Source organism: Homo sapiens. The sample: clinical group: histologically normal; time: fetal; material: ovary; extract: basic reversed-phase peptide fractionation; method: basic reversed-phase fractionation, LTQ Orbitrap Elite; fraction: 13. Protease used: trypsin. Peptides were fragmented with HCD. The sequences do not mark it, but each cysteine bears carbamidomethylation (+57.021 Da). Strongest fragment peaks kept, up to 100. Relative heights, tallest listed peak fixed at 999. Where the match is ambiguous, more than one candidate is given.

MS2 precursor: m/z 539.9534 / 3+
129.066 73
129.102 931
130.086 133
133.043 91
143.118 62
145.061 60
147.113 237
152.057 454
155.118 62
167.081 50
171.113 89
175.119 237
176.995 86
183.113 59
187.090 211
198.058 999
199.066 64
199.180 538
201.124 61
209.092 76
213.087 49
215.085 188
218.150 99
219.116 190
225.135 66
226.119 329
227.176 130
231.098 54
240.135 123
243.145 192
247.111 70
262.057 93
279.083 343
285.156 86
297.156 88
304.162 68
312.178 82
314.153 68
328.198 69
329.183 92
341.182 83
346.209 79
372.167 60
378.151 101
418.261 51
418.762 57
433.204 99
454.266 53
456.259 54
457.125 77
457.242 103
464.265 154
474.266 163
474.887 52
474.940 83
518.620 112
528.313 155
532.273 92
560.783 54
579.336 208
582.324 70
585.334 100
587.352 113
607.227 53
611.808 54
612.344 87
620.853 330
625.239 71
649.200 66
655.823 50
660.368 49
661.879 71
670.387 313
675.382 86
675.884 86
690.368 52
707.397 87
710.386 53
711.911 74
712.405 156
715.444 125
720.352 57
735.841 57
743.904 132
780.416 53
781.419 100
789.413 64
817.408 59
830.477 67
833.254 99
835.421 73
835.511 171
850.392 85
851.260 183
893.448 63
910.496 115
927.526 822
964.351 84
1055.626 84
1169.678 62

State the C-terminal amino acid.
It is lysine (K).

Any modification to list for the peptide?
Yes, specifically oxidation on M2.

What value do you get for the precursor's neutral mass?
M = (m/z − 1.00728) × 3 = 1616.838 Da.

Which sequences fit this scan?
MM(+15.99)VANKPDKIQQAK
Match confidence: 95%

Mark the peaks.
129.102 y1-H2O
130.086 y1-NH3
147.113 y1
201.124 y2-NH3
215.085 b2-CH4SO
218.150 y2
279.083 b2
285.156 int VAN
314.153 b3-CH4SO
328.198 y3-H2O
329.183 y3-NH3
341.182 int KPD
346.209 y3
378.151 b3
454.266 int PDKI
456.259 y4-H2O
457.242 y4-NH3
464.265 y8(2+)
474.266 y4
518.620 precursor-CH4SO(3+)
528.313 y9(2+)
582.324 int PDKIQ
585.334 y10(2+)
587.352 y5
612.344 y11-NH3(2+)
620.853 y11(2+)
661.879 y12-NH3(2+)
670.387 y12(2+)
710.386 int PDKIQQ
711.911 y13-CH4SO(2+)
715.444 y6
743.904 y13(2+)
830.477 y7
910.496 y8-NH3
927.526 y8
1055.626 y9

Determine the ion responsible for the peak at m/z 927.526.
Ion y8 is the peak at m/z 927.526: the last 8 residues (PDKIQQAK), charge 1+.

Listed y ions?
y1, y2, y3, y4, y5, y6, y7, y8, y9, y10, y11, y12 and y13.